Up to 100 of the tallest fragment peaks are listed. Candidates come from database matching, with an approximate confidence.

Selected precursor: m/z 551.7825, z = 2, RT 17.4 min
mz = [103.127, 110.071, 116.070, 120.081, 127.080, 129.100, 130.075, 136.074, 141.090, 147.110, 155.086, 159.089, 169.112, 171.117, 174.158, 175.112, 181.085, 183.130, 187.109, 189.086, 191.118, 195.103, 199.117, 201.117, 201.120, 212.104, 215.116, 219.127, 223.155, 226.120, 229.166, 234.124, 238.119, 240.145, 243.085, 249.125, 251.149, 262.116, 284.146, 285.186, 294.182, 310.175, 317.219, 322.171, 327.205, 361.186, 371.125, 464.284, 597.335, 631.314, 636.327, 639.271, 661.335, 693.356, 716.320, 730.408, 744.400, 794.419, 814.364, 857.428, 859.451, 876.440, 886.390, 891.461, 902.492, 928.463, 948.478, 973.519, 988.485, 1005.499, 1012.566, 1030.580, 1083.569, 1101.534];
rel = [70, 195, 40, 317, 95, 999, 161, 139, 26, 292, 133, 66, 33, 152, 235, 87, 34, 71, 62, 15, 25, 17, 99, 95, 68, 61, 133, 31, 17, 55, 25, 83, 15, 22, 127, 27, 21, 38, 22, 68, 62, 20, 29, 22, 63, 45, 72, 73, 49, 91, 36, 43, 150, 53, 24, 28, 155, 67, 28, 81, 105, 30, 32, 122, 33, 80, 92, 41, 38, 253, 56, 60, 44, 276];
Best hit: PGGPTNDFGIK
Estimated probability: 0.99
Lower-ranked matches: n/a
Chemical formula: C49H75N13O16 | Matched intensity: 36%
Interpreted peaks: 120.081 (imm(F)); 129.100 (y1-H2O); 147.110 (y1); 212.104 (b3); 317.219 (y3); 464.284 (y4); 639.271 (b7); 693.356 (y6); 794.419 (y7); 891.461 (y8); 948.478 (y9); 988.485 (y10-NH3); 1005.499 (y10)

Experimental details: For digestion, trypsin was used.